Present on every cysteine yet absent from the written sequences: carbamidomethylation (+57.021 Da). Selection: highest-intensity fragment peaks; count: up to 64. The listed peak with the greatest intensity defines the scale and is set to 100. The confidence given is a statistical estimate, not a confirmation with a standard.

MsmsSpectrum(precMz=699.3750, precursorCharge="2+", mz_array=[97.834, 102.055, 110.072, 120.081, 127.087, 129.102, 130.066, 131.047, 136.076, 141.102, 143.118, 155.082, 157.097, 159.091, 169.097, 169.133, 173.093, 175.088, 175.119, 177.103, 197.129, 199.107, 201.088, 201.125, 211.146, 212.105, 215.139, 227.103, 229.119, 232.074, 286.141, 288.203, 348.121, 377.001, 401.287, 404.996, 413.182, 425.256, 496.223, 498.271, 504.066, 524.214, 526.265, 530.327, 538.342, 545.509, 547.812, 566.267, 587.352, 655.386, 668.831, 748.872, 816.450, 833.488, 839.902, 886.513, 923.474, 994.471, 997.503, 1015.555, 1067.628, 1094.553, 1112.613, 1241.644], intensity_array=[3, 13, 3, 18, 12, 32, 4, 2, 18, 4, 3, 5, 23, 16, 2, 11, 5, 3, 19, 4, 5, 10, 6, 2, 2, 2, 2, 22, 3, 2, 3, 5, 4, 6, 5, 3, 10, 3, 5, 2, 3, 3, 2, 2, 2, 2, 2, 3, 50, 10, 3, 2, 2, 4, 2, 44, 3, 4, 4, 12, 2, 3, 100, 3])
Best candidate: GVEPEWLGELLR
Estimated probability: 99%
Mods: none
Formula: C64H100N16O19
Share of listed intensity explained: 66%
Bonds covered: 9 of 11
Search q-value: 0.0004
Precursor neutral mass: 1396.735 Da
Residues the ladder does not order: G1-V2, W6-L7
Assignments: E immonium = 102.055, a(2) = 129.102, b(2) = 157.097, W immonium = 159.091, y(1) = 175.119, int. EP-CO = 199.107, int. VE-CO = 201.125, int. EP = 227.103, int. VE = 229.119, b(3) = 286.141, y(2) = 288.203, y(3) = 401.287, int. PEW = 413.182, int. PEWL = 526.265, y(4) = 530.327, y(5) = 587.352, y(7) = 886.513, y(8) = 1015.555, y(9) = 1112.613, y(10) = 1241.644

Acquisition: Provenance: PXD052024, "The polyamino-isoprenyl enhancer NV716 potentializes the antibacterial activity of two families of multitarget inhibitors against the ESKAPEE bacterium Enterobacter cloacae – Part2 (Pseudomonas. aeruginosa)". Sample origin: Pseudomonas aeruginosa BWHPSA046. Conditions of this sample: strain: PAO1; material: total cell lysate; extract: streptavidin enrichment of desthiobiotin-clicked proteins. Proteolysis: trypsin. Which instrument? Q Exactive Plus. Fragments with a clear isotope pattern were recalculated as singly charged ions.